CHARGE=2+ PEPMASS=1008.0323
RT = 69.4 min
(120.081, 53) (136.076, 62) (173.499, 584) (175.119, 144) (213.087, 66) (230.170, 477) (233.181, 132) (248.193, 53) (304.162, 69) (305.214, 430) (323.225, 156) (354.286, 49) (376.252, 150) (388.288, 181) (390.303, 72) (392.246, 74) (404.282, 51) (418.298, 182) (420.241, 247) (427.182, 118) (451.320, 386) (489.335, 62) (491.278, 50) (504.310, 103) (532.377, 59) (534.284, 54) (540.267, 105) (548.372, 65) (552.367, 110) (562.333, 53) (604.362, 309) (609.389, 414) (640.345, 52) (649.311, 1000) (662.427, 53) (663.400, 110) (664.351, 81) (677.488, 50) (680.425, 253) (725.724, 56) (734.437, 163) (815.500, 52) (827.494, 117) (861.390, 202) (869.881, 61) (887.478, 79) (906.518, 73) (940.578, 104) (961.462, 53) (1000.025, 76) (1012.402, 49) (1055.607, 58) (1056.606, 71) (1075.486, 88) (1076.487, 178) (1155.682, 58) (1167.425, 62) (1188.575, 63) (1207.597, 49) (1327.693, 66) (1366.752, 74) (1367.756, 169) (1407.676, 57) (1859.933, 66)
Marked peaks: y1 +K[TMTpro] (451.320), y2 +T (552.367), y3 +G (609.389), y4 +A (680.425), y5 +F (827.494), y6 +L (940.578), y7 +D (1055.607), y10 +PDV (1366.752), b1 +[TMTpro]-D (420.241), b2 +N (534.284), b3 +D (649.311), b5 +PD (861.390), b7 +VD (1075.486), b8 +L (1188.575), y4-17 (663.400), a1 (392.246), int DPDV (427.182), int PDVDL (540.267), Imm-F (120.081), intact tag (305.214), y7+i (1056.606)
Putative peptide: [TMTpro]-DNDPDVDLFAGTK[TMTpro] (secure)
Modified residues: a TMTpro tag on the N-terminus and a TMTpro tag on K13; Calculated monoisotopic mass: 2014.0504 Da; Error: -0.2 ppm; Share of listed intensity explained: 47%

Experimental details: The sample was sourced from Rattus norvegicus. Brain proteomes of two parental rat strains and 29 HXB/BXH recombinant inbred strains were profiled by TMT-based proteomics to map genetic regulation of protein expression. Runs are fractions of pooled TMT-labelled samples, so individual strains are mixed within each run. Experimental condition: material: whole brain. The proteins had been digested by trypsin. The peptide ions were fragmented by HCD; the mass spectrometer was Orbitrap Fusion.